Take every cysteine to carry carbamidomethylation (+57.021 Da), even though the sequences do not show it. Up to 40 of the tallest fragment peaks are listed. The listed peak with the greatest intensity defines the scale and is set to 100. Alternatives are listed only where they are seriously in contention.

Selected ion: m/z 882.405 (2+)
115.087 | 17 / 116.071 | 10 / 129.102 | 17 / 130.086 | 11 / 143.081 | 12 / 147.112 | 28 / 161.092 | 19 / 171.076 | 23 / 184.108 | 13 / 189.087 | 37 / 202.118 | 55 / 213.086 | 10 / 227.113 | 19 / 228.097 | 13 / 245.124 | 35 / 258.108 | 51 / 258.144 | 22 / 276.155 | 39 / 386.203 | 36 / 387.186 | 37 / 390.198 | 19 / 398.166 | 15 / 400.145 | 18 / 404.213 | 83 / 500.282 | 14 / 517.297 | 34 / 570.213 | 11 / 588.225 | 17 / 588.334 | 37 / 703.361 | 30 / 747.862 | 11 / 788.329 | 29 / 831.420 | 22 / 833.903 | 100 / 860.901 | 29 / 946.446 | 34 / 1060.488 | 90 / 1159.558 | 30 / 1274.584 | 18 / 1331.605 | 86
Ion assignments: y1 +K 147.112, y2 +E 276.155, y3 +Q 404.213, y4 +I 517.297, y5 +A 588.334, y6 +D 703.361, y7 +Q 831.420, y8 +D 946.446, y9 +N 1060.488, y10 +V 1159.558, y11 +D 1274.584, y12 +G 1331.605, b2 +ST 189.087, y1-H2O 129.102, y1-NH3 130.086, y2-H2O 258.144, y3-H2O 386.203, y3-NH3 387.186, b2-H2O 171.076, b3-H2O 258.108, b6-NH3 588.225, a2 161.092, internal SR[+0.9840]-H2O 227.113, internal SR[+0.9840] 245.124
Assignment: STSR[+0.9840]GDVNDQDAIQEK
Confidence: 99%
Modified residues: citrullination on R4
Elemental formula: C69H114N22O32
Intensity explained: 70%
Species: Homo sapiens
Precursor neutral mass: 1762.795 Da

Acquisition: The sample material stems from Homo sapiens. Sample details: method: strong cation exchange fractionation; extract: strong cation exchange peptide fraction; fraction: SCX fraction 2. Protein digestion was performed with trypsin. How were the ions fragmented? By HCD.